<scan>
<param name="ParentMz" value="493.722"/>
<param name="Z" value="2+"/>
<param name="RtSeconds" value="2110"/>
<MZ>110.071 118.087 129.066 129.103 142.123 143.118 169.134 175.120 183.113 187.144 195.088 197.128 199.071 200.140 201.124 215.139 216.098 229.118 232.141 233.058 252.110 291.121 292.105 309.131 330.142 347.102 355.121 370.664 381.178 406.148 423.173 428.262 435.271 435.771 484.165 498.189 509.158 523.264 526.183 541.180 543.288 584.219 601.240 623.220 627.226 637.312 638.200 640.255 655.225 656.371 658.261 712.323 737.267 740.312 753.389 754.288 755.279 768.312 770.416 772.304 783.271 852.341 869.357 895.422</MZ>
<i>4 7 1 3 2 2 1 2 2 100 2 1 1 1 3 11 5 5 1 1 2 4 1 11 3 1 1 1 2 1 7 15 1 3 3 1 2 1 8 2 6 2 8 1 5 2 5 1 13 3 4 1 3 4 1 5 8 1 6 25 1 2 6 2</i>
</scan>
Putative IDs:
- TINGHNCEV (confidence 99%)
Formula: C39H63N13O15S
Matched intensity: 65%
Bonds covered: 7 of 8
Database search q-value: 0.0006
Source protein: Heterogeneous nuclear ribonucleoprotein A3 (HNRNPA3, P51991)
Position in protein: 190-198
Explained peaks:
- y(1), 118.087
- y(5), 601.240
- y(6), 658.261
- y(7), 772.304
- b(2), 215.139
- b(5), 523.264
- b(6), 637.312
- b(7), 740.312
- b(7)^2, 370.664
- b(8), 869.357
- y(2)-H2O, 229.118
- y(5)-NH3, 584.219
- y(6)-H2O, 640.255
- y(7)-H2O, 754.288
- y(7)-NH3, 755.279
- b(2)-H2O, 197.128
- a(2), 187.144
- a(7), 712.323
- int(GH), 195.088
- int(CE), 233.058
- int(HN), 252.110
- int(NGH), 309.131
- int(NCE), 347.102
- int(HNC), 355.121
- int(NGHN), 423.173
- imm(H), 110.071

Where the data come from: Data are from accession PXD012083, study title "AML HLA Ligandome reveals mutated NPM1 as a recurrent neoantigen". Organism of origin: Homo sapiens. Sample conditions: clinical group: acute myeloid leukemia; extract: HLA-bound peptides (immunoprecipitation). The peptides were measured without protease digestion. Tandem mass spectra were obtained by HCD.